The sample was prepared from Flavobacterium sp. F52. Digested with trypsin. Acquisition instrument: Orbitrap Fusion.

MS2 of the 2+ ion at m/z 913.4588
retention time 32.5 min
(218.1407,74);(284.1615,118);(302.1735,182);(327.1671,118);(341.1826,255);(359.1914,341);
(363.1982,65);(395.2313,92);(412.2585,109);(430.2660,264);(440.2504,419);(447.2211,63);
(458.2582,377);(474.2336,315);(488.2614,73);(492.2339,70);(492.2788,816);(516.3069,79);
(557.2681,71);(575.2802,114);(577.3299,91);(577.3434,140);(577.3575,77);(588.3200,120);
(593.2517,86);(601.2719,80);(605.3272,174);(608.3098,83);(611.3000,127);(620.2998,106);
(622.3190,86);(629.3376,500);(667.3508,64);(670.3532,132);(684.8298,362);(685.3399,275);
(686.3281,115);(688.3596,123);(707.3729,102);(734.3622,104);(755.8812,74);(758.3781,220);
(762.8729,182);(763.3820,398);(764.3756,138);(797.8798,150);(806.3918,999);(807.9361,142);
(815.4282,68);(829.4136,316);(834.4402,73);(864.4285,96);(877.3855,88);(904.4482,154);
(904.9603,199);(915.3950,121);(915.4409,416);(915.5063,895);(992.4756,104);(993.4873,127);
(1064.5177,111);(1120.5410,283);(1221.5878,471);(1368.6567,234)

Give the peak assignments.
y3 395.2313 | y4 492.2788 | y5 629.3376 | y6 758.3781 | y7 829.4136 | y8 992.4756 | y10 1120.5410 | y11 1221.5878 | y11^2 611.3000 | y12 1368.6567 | y12^2 684.8298 | y13^2 734.3622 | y14^2 762.8729 | y15^2 806.3918 | b3 302.1735 | b4 359.1914 | b5 458.2582 | b6 605.3272 | b9 834.4402 | y15-17^2 797.8798 | b3-18 284.1615 | b4-18 341.1826 | b5-18 440.2504 | b7-18 688.3596 | a5 430.2660 | a6 577.3299 | precursor-18^2 904.4482 | y8 isotope 993.4873

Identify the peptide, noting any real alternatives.
TISGVFTGAYAEHPFTK (prob. 99%)

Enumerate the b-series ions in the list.
b3, b4, b5, b6 and b9.